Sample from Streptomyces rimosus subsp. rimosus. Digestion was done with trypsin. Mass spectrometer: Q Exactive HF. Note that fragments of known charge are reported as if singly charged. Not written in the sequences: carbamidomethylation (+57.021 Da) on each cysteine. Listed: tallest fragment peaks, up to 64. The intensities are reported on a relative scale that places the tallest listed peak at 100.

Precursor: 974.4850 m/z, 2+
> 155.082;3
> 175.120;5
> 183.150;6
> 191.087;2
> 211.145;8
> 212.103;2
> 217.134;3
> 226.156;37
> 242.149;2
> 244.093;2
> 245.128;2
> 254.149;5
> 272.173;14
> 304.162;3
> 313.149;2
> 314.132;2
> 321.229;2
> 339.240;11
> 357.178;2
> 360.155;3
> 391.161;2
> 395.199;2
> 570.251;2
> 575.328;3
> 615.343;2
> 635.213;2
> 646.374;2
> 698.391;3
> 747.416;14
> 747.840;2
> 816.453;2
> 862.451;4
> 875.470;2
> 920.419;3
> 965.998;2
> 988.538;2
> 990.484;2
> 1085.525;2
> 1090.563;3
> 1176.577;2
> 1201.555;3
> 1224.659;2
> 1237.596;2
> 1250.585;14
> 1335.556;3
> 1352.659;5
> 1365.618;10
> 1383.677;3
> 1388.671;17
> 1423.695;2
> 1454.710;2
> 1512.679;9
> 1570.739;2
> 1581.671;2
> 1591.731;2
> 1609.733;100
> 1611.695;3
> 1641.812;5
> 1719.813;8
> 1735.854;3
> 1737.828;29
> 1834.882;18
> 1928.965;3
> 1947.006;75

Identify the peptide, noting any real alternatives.
IPKPFDCDLDTAGFVRP - 99%

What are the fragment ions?
183.15 [a2], 211.15 [b2], 217.13 [internal PF-CO], 226.16 [internal PK], 245.13 [internal PF], 272.17 [y2], 321.23 [b3-H2O], 339.24 [b3], 360.16 [internal PFD], 575.33 [y5], 635.21 [internal PFDCD], 646.37 [y6], 698.39 [b6], 747.42 [y7], 747.84 [y13-H2O²⁺], 862.45 [y8], 1090.56 [y10], 1201.56 [b10], 1250.59 [y11], 1365.62 [y12], 1512.68 [y13], 1591.73 [y14-H2O], 1609.73 [y14], 1719.81 [y15-H2O], 1737.83 [y15], 1834.88 [y16]

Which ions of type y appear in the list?
y2, y5, y6, y7, y8, y10, y11, y12, y13, y14, y15 and y16.

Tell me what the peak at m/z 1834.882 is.
m/z 1834.882 is y16: the last 16 residues (PKPFDCDLDTAGFVRP), charge 1+.